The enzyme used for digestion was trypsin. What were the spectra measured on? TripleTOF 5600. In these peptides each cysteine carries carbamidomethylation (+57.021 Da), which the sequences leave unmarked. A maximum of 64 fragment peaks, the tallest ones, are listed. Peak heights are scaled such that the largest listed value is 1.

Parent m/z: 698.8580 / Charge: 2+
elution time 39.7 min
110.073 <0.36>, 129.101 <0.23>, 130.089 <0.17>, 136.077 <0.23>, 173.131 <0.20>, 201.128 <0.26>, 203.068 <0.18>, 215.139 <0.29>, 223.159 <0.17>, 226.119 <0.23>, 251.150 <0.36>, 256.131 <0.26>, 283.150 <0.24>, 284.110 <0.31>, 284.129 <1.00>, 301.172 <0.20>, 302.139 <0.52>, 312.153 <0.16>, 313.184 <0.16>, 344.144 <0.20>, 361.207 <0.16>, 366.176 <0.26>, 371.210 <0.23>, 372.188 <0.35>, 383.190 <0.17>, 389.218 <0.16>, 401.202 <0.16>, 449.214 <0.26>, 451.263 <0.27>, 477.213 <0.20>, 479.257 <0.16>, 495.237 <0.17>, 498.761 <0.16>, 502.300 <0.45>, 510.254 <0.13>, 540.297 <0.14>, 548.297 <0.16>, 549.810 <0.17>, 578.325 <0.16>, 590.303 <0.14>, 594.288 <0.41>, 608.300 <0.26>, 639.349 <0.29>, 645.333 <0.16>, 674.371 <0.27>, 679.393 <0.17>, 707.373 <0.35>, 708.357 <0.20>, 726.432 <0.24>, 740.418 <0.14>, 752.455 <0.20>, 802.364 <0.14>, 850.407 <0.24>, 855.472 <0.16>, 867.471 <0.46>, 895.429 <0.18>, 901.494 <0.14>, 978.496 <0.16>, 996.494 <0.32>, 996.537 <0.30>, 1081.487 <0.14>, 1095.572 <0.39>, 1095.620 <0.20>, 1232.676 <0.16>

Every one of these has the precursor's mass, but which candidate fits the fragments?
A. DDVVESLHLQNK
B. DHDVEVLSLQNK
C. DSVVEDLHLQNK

C.

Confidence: 0.99
Ion assignments: 110.073: Imm-H; 129.101: y1-H2O; 130.089: y1-NH3; 203.068: b2; 284.129: b3-H2O; 302.139: b3; 344.144: int(VED); 366.176: int(DLH); 372.188: y3-NH3; 383.190: b4-H2O; 389.218: y3; 401.202: b4; 498.761: y8 2+; 502.300: y4; 548.297: y9 2+; 639.349: y5; 752.455: y6; 867.471: y7; 895.429: b8; 978.496: y8-H2O; 996.494: y8; 1095.572: y9